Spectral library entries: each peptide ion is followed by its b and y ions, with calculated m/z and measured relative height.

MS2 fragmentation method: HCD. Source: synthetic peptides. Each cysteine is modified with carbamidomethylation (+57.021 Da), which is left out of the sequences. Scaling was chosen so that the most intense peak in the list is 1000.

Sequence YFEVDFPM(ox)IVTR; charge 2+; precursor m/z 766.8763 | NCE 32
175.1190[83] <y1>
276.1666[116] <y2>
311.1390[1000] <b2>
366.7073[123] <y6++>
375.2350[120] <y3>
440.1816[560] <b3>
440.2415[35] <y7++>
488.3191[67] <y4>
539.2500[43] <b4>
635.3545[48] <y5>
654.2770[42] <b5>
732.4073[782] <y6>
879.4757[527] <y7>
994.5026[713] <y8>
1093.5710[358] <y9>
1222.6136[394] <y10>
1369.6820[28] <y11>

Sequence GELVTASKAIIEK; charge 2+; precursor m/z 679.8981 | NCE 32
147.1128[148] <y1>
187.0713[360] <b2>
276.1554[169] <y2>
300.1554[927] <b3>
389.2395[136] <y3>
394.7475[16] <y7++>
399.2238[105] <b4>
430.2660[32] <y8++>
480.7899[245] <y9++>
485.7820[5] <b10++>
500.2715[49] <b5>
502.3235[88] <y4>
530.3240[227] <y10++>
571.3086[32] <b6>
573.3607[135] <y5>
586.8661[212] <y11++>
651.3874[27] <y12++>
658.3406[21] <b7>
701.4556[70] <y6>
786.4356[24] <b8>
788.4876[260] <y7>
857.4727[96] <b9>
859.5247[343] <y8>
960.5724[1000] <y9>
970.5568[111] <b10>
1059.6409[250] <y10>
1083.6409[46] <b11>
1172.7249[47] <y11>
1212.6835[24] <b12>

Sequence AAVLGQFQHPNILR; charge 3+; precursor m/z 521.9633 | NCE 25
143.0815[72] <b2>
175.1190[16] <y1>
242.1499[204] <b3>
288.2030[6] <y2>
306.6950[5] <y5++>
355.2340[34] <b4>
375.2245[20] <y6++>
401.2871[3] <y3>
439.2538[6] <y7++>
512.7880[59] <y8++>
576.8173[38] <y9++>
605.3280[1000] <y10++>
612.3828[101] <y5>
661.8701[790] <y11++>
711.4042[284] <y12++>
746.9228[31] <y13++>
749.4417[51] <y6>
877.5002[12] <y7>
1024.5687[20] <y8>

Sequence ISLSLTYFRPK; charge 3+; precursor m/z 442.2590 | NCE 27
147.1128[85] <y1>
201.1234[278] <b2>
244.1656[48] <y2>
355.7029[33] <y5++>
400.2667[35] <y3>
401.2395[18] <b4>
406.2267[59] <y6++>
462.7687[64] <y7++>
506.2847[195] <y8++>
547.3351[128] <y4>
562.8268[241] <y9++>
606.3428[1000] <y10++>
710.3984[165] <y5>
811.4461[222] <y6>
924.5302[49] <y7>
1011.5622[87] <y8>